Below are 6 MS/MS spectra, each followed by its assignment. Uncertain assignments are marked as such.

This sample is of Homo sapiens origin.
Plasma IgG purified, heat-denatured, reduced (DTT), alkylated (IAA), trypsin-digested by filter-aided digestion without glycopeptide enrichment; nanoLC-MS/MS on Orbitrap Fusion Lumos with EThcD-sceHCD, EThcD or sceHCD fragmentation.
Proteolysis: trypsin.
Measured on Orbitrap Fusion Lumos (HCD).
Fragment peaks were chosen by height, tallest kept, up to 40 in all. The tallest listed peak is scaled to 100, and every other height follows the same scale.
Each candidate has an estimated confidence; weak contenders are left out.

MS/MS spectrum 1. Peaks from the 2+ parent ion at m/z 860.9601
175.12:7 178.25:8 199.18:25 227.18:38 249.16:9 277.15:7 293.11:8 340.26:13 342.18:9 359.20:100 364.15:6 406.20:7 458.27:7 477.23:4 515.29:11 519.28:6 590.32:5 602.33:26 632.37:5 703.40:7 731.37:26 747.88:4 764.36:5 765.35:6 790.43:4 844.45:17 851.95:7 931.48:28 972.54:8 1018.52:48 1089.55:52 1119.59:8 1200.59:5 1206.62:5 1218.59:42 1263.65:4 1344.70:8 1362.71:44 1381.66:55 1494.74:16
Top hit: none found
Neutral mass: 1719.906 Da

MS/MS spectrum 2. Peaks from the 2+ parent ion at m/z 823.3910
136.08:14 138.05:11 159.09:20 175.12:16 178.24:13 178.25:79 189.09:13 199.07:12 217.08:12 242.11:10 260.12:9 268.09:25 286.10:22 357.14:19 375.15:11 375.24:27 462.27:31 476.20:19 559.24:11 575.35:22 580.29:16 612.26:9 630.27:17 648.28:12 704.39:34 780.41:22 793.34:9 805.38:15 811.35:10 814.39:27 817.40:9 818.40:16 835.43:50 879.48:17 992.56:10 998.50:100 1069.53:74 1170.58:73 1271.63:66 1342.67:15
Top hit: no reliable match
Neutral mass: 1644.767 Da

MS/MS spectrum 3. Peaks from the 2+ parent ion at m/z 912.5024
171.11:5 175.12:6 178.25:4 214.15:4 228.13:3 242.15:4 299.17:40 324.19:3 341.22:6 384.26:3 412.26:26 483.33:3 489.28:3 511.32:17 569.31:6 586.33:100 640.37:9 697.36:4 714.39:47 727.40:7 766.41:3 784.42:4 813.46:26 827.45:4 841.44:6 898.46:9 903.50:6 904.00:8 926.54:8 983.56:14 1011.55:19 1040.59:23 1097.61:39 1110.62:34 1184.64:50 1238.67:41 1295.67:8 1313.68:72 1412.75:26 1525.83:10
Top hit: RRQTGQAYYAILLNR isolated at M+1
Probability: 25%
Alternatives: something else [75%]
Neutral mass: 1822.990 Da (M+1 peak)
Annotation:
175.12 y1
727.40 b6
903.50 prec-NH3++
904.00 prec-NH3++ iso1

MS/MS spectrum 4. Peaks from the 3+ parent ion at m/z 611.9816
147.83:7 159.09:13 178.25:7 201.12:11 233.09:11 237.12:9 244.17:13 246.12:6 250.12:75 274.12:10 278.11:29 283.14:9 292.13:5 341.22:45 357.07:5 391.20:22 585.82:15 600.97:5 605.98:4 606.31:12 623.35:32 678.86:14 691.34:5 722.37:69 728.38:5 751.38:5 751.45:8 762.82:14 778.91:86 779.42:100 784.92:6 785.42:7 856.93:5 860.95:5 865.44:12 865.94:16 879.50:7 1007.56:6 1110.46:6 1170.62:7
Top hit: NYLAW[Oxidation]YQQKPGQPPK
Probability: 45%
Alternatives: something else [55%]
Neutral mass: 1832.923 Da
Annotation:
159.09 imm. W
244.17 y2
246.12 internal AW[Oxidation]-CO
250.12 a2
274.12 internal AW[Oxidation]
278.11 b2
283.14 internal PGQ
292.13 internal YQ
341.22 y3
391.20 b3
585.82 y10++
605.98 prec-H2O+++
623.35 y6
722.37 y12++
751.45 y7
778.91 y13++
779.42 y13++ iso1
879.50 y8
1007.56 y9
1170.62 y10

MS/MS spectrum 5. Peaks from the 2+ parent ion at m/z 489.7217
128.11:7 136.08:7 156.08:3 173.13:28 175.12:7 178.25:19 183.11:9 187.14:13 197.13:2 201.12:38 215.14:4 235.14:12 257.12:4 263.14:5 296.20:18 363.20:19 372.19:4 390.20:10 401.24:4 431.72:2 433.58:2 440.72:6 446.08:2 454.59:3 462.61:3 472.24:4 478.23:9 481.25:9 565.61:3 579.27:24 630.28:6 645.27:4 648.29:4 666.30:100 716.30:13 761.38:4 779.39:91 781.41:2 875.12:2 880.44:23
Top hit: VYAC[Carbamidomethyl]EVTH
Probability: 65%
Alternatives: something else [35%]
Neutral mass: 977.429 Da
Annotation:
136.08 imm. Y
156.08 y1
235.14 a2
257.12 y2
263.14 b2
645.27 y5
716.30 y6

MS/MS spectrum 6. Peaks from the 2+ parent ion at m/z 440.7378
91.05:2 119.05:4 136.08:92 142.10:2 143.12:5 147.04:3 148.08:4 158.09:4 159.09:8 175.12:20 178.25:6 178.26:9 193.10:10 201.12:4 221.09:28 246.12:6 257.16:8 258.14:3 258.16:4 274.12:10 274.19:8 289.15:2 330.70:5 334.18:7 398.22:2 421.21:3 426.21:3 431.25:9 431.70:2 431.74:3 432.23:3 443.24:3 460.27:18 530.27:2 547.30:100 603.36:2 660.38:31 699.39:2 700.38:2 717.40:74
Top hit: YGISWVR
Probability: 99%
Neutral mass: 879.461 Da
Annotation:
136.08 imm. Y
158.09 y1-NH3
159.09 imm. W
175.12 y1
193.10 a2
201.12 internal IS
221.09 b2
246.12 internal SW-CO
257.16 y2-NH3
258.14 internal GIS
274.12 internal SW
274.19 y2
330.70 y5++
334.18 b3
421.21 b4
431.74 prec-H2O++
432.23 prec-NH3++
443.24 y3-NH3
460.27 y3
530.27 y4-NH3
547.30 y4
660.38 y5
699.39 y6-H2O
717.40 y6